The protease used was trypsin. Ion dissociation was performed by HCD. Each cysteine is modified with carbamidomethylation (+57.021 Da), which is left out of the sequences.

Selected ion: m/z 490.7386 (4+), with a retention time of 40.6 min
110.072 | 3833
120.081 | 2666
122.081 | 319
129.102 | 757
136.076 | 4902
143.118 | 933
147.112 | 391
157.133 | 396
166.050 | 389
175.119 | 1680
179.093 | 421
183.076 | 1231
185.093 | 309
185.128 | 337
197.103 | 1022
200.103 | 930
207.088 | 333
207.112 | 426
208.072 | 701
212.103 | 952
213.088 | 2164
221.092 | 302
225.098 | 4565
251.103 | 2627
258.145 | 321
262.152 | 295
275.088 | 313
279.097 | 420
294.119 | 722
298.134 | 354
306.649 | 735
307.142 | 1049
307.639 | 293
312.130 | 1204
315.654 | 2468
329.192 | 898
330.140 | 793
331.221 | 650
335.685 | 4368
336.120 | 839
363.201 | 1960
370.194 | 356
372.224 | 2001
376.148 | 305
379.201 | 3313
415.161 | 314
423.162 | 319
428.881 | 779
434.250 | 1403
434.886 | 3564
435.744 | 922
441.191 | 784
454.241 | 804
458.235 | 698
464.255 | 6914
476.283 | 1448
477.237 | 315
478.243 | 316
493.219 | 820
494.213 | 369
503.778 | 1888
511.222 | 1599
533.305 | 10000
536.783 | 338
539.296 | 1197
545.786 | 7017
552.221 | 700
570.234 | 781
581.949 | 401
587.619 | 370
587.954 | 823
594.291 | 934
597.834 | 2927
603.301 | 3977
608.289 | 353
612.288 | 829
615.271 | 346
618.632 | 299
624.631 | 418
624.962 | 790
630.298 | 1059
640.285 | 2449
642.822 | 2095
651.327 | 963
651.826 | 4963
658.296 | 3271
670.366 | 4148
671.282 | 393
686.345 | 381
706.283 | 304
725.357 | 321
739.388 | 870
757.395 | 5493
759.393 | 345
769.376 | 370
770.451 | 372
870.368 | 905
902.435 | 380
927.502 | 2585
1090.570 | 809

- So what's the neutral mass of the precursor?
  1958.925 Da [(m/z − 1.00728) × 4].

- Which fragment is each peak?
  533.305 (y5); 545.786 (y10^2+); 464.255 (y9^2+); 757.395 (y7); 651.826 (y12^2+); 136.076 (imm Y); 225.098 (internal SH); 335.685 (y6^2+); 670.366 (y6); 603.301 (y11^2+); 110.072 (imm H); 434.886 (y12^3+); 379.201 (y7^2+); 658.296 (b6); 120.081 (imm F); 251.103 (internal N[Deamidated]Y-CO); 927.502 (y9); 640.285 (b6-H2O); 213.088 (internal PN[Deamidated]); 642.822 (y12-H2O^2+); 363.201 (y3); 175.119 (y1); 511.222 (b5); 476.283 (y4); 183.076 (b2-NH3); 312.130 (internal SHS); 630.298 (y17^3+); 197.103 (internal SH-CO); 594.291 (y11-H2O^2+); 200.103 (b2); 435.744 (y8^2+); 870.368 (b8); 739.388 (y7-H2O); 336.120 (internal N[Deamidated]YG); 493.219 (b5-H2O); 1090.570 (y10); 294.119 (internal SHS-H2O); 279.097 (internal N[Deamidated]Y); 587.619 (y16^3+); 370.194 (y7-H2O^2+); 536.783 (y10-H2O^2+); 207.088 (internal SH-H2O); 258.145 (internal GLS); 725.357 (y13^2+); 185.093 (internal PN[Deamidated]-CO); 376.148 (internal PN[Deamidated]Y); 221.092 (internal YG); 262.152 (y2)

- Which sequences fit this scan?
  AQSHSFPN[Deamidated]YGLSHGLTSR (high, 99%)